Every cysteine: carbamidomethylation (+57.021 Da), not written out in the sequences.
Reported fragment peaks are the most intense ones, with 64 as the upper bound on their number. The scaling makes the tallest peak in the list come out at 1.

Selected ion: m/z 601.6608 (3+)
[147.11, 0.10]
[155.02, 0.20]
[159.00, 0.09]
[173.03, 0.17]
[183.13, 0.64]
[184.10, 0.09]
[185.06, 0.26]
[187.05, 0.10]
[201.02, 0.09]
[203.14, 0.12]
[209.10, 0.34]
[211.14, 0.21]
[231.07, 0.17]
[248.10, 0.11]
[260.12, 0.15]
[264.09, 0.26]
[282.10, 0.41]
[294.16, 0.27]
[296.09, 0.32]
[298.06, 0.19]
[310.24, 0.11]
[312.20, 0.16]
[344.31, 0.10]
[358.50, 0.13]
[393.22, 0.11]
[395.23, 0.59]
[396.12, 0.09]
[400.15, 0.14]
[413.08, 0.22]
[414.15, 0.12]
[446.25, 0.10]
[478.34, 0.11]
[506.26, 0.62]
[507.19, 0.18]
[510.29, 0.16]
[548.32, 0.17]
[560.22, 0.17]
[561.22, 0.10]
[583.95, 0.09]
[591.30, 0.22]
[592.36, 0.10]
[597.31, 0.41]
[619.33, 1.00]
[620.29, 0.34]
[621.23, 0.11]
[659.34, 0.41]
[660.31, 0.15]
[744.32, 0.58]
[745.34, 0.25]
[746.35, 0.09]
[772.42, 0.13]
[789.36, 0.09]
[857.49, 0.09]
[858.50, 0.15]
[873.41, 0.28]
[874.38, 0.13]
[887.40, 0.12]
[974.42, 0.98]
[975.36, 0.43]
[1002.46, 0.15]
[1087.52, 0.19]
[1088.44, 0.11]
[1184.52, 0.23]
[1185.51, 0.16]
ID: HASPILPITEFSDIPR[+10.0083] (99%)
Elemental formula: C76[13C]6H129N17[15N]4O24
Monoisotopic mass: 1801.9602 Da
Backbone bonds with an ion: 14 of 15
From protein: Lamina-associated polypeptide 2, isoforms beta/gamma (TMPO, P42167)
Residues: 304-319
Ions assigned:
mz,ion
185.06,y1
209.10,b2
264.09,y2-18
282.10,y2
296.09,b3
310.24,b6(2+)
393.22,b4
395.23,y3
396.12,y3 isotope
506.26,b5
507.19,b5 isotope
510.29,y4
583.95,y10-18(2+)
591.30,a6
597.31,y5
619.33,b6
620.29,b6 isotope
744.32,y6
745.34,y6 isotope
873.41,y7
874.38,y7 isotope
974.42,y8
975.36,y8 isotope
1087.52,y9
1088.44,y9 isotope
1184.52,y10
1185.51,y10 isotope

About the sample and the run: The sample analysed here came from Homo sapiens. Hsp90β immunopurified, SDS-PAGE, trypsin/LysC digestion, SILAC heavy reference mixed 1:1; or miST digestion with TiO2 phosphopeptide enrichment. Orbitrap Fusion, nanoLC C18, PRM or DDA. MS used: Orbitrap Fusion. Fragments were measured at unit resolution, so match them within 0.5 m/z.